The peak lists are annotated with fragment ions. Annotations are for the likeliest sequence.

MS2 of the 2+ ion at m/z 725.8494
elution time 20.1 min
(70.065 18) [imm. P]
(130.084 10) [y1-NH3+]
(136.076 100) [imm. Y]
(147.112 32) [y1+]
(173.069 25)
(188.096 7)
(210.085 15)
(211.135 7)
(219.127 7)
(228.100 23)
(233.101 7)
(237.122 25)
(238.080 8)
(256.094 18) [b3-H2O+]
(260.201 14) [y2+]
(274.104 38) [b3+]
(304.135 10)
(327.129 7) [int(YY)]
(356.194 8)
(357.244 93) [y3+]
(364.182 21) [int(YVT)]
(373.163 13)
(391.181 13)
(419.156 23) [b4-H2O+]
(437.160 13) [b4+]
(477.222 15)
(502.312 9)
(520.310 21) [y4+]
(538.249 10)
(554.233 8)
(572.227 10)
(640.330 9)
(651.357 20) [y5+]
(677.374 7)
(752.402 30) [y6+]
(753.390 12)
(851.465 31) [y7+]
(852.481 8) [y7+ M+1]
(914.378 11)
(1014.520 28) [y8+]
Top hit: DGTYYVTMYPIK
Posterior probability: 99%
PTMs: none | Formula: C68H99N13O20S | Calculated monoisotopic mass: 1449.6850 Da | Precursor mass error: -0.5 ppm | Matched intensity: 67% | Bonds covered: 9 of 11 | Residues the ladder does not order: D1-T3

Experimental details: Derived from Apis mellifera. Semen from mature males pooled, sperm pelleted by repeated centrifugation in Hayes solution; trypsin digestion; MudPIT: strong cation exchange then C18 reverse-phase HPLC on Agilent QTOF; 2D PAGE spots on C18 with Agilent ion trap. Recorded for this sample: material: sperm; time: adult male, 2-3 weeks after emergence; method: MudPIT, strong cation exchange then C18, Agilent QTOF. Proteins were digested with trypsin.